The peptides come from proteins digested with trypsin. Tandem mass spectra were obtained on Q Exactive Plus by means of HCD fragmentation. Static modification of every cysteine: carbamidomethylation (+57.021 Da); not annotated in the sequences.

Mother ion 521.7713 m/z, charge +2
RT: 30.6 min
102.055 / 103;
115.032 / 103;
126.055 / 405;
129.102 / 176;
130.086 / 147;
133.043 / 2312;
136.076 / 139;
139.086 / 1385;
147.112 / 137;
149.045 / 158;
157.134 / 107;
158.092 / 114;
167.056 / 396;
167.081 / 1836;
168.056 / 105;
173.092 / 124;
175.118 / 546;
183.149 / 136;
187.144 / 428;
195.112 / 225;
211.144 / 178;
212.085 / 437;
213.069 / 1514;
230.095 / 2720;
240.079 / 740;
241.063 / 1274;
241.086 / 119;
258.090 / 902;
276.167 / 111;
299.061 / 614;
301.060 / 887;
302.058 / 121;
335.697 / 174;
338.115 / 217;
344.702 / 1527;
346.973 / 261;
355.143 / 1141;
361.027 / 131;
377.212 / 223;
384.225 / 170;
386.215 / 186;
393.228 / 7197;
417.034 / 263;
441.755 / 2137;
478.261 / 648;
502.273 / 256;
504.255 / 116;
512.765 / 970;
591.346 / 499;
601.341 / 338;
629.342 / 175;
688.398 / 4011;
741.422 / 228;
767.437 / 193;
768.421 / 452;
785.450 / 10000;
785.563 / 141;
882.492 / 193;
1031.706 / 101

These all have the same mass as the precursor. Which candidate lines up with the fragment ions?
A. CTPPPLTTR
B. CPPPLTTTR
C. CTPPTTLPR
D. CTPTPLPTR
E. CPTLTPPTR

B; CPPPLTTTR. A count of matched b and y ions gives 5 for A, 12 for B, 3 for C, 4 for D and 7 for E.

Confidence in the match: very strong, 99%
Assigned peaks: 175.12 (y1), 276.17 (y2), 377.21 (y3), 478.26 (y4), 591.35 (y5), 688.40 (y6), 344.70 (y6(2+)), 785.45 (y7), 393.23 (y7(2+)), 441.76 (y8(2+)), 258.09 (b2), 355.14 (b3), 158.09 (y1-NH3), 335.70 (y6-H2O(2+)), 767.44 (y7-H2O), 768.42 (y7-NH3), 384.23 (y7-H2O(2+)), 240.08 (b2-H2O), 133.04 (a1), 230.10 (a2), 512.77 (parent-H2O(2+)), 183.15 (internal PL-CO), 195.11 (internal PP), 211.14 (internal PL)